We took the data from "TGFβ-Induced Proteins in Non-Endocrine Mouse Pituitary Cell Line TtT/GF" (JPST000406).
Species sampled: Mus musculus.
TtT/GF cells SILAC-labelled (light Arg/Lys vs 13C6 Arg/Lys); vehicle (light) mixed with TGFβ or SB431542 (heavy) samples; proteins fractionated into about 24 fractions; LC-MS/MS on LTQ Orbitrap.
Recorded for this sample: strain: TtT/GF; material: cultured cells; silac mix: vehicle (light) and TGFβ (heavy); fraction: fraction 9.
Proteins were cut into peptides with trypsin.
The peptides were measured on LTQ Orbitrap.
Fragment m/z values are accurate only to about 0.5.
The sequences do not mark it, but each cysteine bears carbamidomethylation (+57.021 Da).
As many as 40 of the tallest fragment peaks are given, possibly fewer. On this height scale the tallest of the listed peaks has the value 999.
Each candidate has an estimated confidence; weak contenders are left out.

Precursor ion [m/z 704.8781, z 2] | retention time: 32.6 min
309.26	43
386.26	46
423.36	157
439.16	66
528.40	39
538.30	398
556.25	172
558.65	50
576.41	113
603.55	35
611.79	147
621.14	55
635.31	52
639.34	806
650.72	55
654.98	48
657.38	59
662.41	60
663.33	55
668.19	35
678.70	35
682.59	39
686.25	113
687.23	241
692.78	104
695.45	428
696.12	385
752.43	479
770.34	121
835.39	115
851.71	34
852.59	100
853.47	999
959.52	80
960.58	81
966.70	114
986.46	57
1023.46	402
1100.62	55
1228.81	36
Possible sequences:
1. VSAQGITLTDNQR[Label:13C(6)] (near certain)
Chemical formula: C51[13C]6H99N19O22
Monoisotopic mass: 1407.7413 Da
Precursor error: +0.2 ppm
Matched intensity: 74%
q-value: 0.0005
Neutral mass: 1407.742 Da
What each peak is: 309.26 y(2), 423.36 y(3), 538.30 y(4), 639.34 y(5), 752.43 y(6), 853.47 y(7), 966.70 y(8), 1023.46 y(9), 576.41 y(10)^2, 611.79 y(11)^2, 386.26 b(4), 556.25 b(6), 657.38 b(7), 770.34 b(8), 986.46 b(10), 1100.62 b(11), 1228.81 b(12), 835.39 y(7)-18, 528.40 a(6), 695.45 prec-18^2